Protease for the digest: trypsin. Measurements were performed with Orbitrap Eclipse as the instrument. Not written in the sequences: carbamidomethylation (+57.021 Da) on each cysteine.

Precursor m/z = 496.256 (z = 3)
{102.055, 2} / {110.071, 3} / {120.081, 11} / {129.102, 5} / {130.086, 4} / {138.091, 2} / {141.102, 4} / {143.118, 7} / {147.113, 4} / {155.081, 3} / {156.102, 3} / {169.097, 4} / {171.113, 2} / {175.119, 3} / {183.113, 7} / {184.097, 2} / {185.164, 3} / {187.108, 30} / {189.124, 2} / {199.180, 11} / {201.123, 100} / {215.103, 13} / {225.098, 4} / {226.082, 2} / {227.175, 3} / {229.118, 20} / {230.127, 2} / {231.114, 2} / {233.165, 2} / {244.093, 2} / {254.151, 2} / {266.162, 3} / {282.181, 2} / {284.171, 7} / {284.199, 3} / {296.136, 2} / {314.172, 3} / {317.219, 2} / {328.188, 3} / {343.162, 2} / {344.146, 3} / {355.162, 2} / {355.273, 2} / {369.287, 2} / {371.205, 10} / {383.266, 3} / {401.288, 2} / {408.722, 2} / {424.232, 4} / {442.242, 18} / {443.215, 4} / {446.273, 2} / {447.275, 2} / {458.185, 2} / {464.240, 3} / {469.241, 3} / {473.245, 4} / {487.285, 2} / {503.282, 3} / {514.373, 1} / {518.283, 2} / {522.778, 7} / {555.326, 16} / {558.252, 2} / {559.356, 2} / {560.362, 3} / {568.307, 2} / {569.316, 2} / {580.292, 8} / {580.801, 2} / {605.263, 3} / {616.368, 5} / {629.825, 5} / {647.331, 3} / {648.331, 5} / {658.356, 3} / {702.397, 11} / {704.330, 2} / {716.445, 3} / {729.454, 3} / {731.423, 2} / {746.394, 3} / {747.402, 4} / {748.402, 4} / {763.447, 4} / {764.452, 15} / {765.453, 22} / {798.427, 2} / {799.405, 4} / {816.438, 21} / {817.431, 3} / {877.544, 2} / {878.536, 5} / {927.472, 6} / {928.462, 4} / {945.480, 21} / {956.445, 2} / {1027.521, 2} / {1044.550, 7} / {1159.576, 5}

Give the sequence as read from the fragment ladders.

Neutral precursor mass: 1485.746 Da, from m/z 496.256 at charge 3+.

y series, read from the C-terminus, beginning at water plus a proton (19.018):
y1 147.113: +128.095 = K
y2 284.171: +137.058 = H
y3 371.205: +87.034 = S
y4 442.242: +71.037 = A
y5 555.326: +113.084 = L/I
y6 702.397: +147.071 = F
y7 816.438: +114.041 = N
y8 945.480: +129.042 = E
y9 1044.550: +99.070 = V
y10 1159.576: +115.026 = D
The last y ion falls 327.18 short of MH+, which corresponds to an open gap

Start at 1.007 (a proton) and follow the b series from the N-terminus:
b2 229.118: +228.111 = possibly D + L/I, or E + V, or M + P
b3 328.188: +99.070 = V
b4 443.215: +115.027 = D

What the steps support is <gap 228.111>VDVENFLASHK; they leave the rest open. Each L may be isoleucine.

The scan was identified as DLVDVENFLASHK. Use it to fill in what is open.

- DL: calculated 228.111, observed 228.111
The whole peptide comes to 1485.746 Da, against 1485.746 measured.

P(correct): 0.99
Peak annotations: a2+ at 201.123, internal VD-CO at 187.108, y8+ at 945.480, y7+ at 816.438, b2+ at 229.118, y4+ at 442.242, y5+ at 555.326, internal VD at 215.103, imm F at 120.081, y6+ at 702.397, y3+ at 371.205, y10++ at 580.292, y9++ at 522.778, y2+ at 284.171, y9+ at 1044.550, y8-H2O+ at 927.472, y11++ at 629.825, y1-H2O+ at 129.102, y10+ at 1159.576, y8-NH3+ at 928.462, internal SH at 225.098, b4+ at 443.215, y8++ at 473.245, y1+ at 147.113, y4-H2O+ at 424.232, y7-NH3+ at 799.405, y1-NH3+ at 130.086, imm H at 110.071, y8-H2O++ at 464.240, y2-H2O+ at 266.162, internal VDV at 314.172, internal DVE at 344.146, b3+ at 328.188, y7-H2O+ at 798.427, internal EN-H2O at 226.082, internal VEN at 343.162, internal ASH at 296.136, b9-H2O+ at 1027.521, y7++ at 408.722, internal EN at 244.093, imm E at 102.055
Further peaks fit a co-eluting peptide: LLGFLALSR, charge 2, m/z 495.31; its peaks: y1+ at 175.119, b2+ at 227.175, b3+ at 284.199, y4+ at 446.273, y5+ at 559.356, y7+ at 763.447